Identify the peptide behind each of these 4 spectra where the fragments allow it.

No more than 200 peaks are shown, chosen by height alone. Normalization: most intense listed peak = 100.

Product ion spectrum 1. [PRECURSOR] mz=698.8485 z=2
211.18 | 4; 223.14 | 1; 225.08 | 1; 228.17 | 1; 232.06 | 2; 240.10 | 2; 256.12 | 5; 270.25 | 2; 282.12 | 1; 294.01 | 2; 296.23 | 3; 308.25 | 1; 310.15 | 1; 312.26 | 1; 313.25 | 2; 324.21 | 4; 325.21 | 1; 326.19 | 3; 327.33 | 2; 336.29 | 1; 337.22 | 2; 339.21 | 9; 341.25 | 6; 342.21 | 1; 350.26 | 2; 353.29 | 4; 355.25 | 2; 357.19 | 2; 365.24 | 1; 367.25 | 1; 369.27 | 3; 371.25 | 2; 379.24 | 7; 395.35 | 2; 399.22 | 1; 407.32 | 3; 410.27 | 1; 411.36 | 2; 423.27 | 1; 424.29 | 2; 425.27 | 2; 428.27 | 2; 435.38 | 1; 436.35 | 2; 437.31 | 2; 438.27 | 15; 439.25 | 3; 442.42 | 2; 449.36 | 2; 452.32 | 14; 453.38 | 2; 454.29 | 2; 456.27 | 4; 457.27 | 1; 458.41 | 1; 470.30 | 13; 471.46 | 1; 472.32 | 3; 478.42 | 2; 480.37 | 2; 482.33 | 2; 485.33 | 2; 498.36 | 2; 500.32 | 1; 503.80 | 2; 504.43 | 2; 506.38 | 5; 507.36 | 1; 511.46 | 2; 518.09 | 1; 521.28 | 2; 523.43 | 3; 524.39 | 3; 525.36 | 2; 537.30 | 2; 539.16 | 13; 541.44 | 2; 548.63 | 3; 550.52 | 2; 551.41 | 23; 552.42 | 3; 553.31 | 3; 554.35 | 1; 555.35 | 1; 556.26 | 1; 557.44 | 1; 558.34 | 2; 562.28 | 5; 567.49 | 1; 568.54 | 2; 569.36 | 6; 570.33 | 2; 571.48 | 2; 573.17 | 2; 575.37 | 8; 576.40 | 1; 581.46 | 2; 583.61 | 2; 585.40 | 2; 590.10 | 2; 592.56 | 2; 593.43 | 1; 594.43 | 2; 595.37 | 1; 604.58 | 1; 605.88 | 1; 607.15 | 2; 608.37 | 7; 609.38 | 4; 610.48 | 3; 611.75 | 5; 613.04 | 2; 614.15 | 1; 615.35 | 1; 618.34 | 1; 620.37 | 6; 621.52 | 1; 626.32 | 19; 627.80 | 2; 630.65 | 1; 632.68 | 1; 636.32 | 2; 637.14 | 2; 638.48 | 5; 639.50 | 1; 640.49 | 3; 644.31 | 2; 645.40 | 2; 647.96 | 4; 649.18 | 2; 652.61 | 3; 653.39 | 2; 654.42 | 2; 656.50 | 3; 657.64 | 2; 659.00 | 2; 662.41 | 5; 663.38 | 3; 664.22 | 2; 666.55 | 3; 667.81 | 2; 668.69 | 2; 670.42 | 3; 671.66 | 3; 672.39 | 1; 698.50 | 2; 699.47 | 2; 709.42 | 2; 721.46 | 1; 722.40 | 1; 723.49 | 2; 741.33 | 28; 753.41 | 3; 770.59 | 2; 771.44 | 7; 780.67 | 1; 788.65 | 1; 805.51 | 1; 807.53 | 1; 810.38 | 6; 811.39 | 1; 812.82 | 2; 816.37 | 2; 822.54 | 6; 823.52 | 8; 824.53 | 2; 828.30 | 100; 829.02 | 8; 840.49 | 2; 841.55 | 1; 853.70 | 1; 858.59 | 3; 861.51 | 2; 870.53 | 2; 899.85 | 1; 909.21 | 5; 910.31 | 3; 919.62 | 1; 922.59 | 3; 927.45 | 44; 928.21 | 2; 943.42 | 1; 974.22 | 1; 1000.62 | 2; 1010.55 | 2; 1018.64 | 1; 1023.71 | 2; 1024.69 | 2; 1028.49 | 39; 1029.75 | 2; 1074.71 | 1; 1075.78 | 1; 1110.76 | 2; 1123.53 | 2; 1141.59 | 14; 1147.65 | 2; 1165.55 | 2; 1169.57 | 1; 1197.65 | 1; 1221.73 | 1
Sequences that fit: no peptide assigned
Precursor neutral mass: 1395.682 Da

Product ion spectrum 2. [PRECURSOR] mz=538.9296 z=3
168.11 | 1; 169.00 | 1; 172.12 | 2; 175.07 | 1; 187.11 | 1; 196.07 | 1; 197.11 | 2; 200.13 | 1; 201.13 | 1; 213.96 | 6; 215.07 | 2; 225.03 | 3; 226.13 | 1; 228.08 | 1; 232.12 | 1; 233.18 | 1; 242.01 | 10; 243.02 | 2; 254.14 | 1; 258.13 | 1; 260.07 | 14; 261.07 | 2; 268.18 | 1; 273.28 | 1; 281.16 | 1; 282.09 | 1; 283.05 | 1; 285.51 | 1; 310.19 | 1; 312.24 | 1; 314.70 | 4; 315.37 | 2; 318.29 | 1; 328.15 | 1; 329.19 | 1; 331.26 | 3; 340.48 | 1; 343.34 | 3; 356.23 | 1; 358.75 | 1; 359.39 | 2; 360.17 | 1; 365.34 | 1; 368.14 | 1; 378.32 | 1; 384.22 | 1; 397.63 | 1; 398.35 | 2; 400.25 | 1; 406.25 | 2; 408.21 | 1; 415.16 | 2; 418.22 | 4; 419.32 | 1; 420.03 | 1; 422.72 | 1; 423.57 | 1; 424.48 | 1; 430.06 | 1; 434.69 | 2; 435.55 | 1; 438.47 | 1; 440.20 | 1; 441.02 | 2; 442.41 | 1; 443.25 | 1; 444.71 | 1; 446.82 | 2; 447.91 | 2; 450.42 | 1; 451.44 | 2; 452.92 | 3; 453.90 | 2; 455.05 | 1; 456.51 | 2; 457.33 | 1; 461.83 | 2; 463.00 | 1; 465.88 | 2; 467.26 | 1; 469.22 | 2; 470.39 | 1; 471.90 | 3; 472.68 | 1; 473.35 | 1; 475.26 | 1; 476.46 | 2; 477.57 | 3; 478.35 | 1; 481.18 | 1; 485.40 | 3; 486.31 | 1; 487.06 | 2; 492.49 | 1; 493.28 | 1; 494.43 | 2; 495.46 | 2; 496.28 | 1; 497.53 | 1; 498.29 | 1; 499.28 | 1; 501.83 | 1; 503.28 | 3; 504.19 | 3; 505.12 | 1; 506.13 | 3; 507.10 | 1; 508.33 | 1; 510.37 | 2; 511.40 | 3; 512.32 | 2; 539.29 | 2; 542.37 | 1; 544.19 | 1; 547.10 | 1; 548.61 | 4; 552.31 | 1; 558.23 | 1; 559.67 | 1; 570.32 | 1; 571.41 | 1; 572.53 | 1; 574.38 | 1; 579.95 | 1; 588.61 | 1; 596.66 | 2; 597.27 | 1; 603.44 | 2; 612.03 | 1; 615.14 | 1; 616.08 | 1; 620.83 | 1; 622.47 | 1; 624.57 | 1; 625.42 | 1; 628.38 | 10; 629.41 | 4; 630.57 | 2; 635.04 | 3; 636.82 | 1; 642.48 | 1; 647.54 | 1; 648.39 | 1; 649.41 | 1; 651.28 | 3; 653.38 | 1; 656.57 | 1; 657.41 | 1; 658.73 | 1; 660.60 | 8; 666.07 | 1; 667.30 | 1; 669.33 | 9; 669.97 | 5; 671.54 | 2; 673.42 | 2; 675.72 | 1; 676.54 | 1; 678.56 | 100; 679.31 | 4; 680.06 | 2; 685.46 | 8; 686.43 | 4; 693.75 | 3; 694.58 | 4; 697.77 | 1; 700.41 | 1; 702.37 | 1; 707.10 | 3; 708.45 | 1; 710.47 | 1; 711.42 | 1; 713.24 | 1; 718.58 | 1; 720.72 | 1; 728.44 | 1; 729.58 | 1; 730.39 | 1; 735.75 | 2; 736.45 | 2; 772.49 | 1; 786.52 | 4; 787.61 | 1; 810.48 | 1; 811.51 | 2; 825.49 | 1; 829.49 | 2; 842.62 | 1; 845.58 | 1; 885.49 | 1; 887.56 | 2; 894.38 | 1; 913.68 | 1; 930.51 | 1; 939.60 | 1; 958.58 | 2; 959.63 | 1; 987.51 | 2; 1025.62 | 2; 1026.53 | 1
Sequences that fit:
  [Carbamidomethyl]-SDPYHATTGPLSPSK	moderate
  SD[Carbamidomethyl]PYHATTGPLSPSK	very weak
Precursor neutral mass: 1613.767 Da
Marked peaks under the best match:
331.26,y3
418.22,y4
628.38,y6
314.70,y6(2+)
685.46,y7
343.34,y7(2+)
786.52,y8
958.58,y10
678.56,y13(2+)
260.07,b2
669.33,y13-H2O(2+)
242.01,b2-H2O
419.32,y4 M+1
629.41,y6 M+1
686.43,y7 M+1
787.61,y8 M+1
959.63,y10 M+1

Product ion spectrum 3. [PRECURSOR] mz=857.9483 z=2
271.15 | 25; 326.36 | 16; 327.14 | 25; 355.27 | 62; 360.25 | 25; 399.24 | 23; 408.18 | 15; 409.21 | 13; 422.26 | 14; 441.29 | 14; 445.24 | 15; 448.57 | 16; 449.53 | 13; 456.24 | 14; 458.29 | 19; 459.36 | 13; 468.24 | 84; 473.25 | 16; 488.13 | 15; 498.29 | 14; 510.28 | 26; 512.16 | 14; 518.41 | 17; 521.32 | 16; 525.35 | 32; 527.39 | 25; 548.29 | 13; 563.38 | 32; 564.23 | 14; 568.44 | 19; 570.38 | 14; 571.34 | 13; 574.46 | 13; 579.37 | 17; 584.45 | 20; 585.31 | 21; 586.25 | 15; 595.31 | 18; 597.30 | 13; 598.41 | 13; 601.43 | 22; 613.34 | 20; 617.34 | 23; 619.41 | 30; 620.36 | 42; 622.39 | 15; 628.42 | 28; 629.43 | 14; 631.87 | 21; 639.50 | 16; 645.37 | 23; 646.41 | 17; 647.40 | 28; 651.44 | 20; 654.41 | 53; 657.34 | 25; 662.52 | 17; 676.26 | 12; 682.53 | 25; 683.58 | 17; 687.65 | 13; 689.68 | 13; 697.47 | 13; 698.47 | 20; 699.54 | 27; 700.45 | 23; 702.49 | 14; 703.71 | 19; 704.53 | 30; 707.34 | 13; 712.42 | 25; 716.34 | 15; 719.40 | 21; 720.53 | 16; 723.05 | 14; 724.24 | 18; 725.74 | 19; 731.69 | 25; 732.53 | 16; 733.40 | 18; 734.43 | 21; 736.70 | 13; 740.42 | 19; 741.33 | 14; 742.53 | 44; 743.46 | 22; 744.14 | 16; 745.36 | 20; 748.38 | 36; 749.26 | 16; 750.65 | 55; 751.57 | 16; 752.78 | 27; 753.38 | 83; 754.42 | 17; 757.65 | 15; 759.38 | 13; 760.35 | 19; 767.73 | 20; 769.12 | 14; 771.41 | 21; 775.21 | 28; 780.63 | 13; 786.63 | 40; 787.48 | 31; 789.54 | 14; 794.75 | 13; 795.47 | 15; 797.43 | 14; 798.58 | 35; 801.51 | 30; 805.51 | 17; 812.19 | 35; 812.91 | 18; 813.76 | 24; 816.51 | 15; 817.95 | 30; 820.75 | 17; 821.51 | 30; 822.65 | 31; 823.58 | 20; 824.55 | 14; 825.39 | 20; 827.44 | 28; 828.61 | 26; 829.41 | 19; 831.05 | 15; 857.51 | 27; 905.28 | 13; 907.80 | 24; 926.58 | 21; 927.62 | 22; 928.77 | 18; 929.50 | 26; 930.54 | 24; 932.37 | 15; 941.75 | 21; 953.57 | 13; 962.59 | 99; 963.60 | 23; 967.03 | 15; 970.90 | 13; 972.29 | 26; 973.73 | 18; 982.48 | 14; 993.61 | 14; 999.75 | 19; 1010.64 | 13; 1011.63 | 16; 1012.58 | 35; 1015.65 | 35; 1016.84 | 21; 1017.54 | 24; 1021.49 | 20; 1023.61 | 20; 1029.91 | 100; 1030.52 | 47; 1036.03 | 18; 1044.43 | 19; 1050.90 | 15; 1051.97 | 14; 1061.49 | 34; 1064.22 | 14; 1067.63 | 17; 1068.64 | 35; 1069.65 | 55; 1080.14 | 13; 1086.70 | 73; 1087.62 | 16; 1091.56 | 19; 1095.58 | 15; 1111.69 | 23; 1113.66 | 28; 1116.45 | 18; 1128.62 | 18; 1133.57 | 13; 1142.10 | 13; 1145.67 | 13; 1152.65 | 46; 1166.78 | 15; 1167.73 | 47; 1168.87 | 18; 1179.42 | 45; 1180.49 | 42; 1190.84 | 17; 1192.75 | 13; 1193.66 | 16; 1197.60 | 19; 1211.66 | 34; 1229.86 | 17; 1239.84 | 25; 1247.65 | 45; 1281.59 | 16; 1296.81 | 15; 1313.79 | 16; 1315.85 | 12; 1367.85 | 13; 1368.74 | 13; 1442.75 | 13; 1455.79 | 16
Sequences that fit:
  [Formyl]-VNIIGEVVDQGSTDLK	strong
Calculated monoisotopic mass: 1713.8785 Da; Matched intensity: 16%; Source protein: Gamma-adducin (Add3, Q9QYB5); Protein positions: 192-207; Precursor neutral mass: 1713.882 Da; Order not fixed by the main ion series: V1-I3, V8-D9, S12-K16
Marked peaks:
563.38,y5
620.36,y6
748.38,y7
962.59,y9
1061.49,y10
1247.65,y12
355.27,b3
468.24,b4
525.35,b5
654.41,b6
753.38,b7
1095.58,b10
1152.65,b11
1455.79,b14 or y14-H2O
564.23,y5 M+1
749.26,y7 M+1
754.42,b7 M+1
963.60,y9 M+1

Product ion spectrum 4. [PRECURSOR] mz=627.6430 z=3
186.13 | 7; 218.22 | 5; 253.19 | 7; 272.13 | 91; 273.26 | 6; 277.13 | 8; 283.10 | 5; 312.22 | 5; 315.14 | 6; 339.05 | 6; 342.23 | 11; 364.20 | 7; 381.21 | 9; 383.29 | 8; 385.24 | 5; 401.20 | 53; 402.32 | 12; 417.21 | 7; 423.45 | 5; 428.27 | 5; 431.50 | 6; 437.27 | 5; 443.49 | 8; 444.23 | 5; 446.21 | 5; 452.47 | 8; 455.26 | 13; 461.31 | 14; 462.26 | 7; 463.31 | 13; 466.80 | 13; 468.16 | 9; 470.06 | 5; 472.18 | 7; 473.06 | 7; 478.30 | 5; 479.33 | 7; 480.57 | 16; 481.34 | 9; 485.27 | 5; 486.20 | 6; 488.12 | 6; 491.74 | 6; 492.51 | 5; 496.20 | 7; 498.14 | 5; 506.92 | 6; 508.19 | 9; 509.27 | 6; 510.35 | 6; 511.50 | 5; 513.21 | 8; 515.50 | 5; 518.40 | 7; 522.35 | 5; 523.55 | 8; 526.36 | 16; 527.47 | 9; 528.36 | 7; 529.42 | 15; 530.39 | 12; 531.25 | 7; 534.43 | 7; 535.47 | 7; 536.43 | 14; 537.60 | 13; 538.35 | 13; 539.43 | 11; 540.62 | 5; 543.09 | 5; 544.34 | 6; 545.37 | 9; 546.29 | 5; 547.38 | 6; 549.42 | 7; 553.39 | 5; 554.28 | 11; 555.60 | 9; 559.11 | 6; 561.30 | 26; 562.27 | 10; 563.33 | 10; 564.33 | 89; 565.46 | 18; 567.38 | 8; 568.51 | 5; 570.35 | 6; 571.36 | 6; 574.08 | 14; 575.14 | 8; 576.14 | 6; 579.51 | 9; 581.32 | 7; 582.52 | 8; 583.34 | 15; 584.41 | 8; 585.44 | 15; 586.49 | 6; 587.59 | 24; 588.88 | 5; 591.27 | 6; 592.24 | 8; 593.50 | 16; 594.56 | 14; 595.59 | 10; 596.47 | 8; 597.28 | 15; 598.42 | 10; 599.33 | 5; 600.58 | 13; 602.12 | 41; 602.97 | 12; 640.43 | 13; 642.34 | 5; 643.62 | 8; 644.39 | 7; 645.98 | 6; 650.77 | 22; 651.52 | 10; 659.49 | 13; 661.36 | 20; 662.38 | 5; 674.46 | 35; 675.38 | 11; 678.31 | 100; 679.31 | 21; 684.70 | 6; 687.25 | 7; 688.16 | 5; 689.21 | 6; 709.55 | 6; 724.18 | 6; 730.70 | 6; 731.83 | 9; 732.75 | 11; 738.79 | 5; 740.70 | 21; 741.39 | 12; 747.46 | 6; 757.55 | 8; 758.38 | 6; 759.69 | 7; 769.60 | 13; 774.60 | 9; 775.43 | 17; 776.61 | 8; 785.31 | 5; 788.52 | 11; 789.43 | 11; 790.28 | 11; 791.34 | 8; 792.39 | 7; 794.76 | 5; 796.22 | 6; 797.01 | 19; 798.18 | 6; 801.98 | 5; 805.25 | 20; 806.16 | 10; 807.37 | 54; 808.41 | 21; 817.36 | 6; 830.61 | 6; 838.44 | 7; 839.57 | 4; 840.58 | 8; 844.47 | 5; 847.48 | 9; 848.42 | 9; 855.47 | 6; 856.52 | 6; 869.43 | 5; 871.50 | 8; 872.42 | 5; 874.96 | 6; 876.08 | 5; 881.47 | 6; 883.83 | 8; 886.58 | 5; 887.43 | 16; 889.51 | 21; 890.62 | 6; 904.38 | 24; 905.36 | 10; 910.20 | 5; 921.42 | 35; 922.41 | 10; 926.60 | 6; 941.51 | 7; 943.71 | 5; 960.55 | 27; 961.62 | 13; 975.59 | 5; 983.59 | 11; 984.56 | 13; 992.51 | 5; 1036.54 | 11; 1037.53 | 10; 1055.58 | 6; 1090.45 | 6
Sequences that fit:
  FE[Carbamidomethyl]KVITNANENYEPR	very weak
  [Carbamidomethyl]-FEKVITNANENYEPR	very weak
  FEK[Carbamidomethyl]VITNANENYEPR	very weak
Precursor neutral mass: 1879.907 Da
Marked peaks under the best match:
272.13,y2
401.20,y3
564.33,y4
678.31,y5
807.37,y6
921.42,y7
461.31,y7(2+)
992.51,y8
774.60,y13(2+)
561.30,b4
674.46,b5
775.43,b6
889.51,b7
960.55,b8
602.12,b10(2+)
659.49,b11(2+)
402.32,y3 M+1
562.27,b4 M+1
565.46,y4 M+1
675.38,b5 M+1
679.31,y5 M+1
776.61,b6 M+1
808.41,y6 M+1
890.62,b7 M+1
922.41,y7 M+1
961.62,b8 M+1

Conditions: Organisms in this study: Mus musculus and Rattus norvegicus. Recorded for this sample: material: brain membrane fraction; treatment: affinity purification with anti-NRX1-3; method: Orbitrap Elite, CID top10. Cleaved with trypsin. Expect fragment mass errors of up to 0.5 m/z.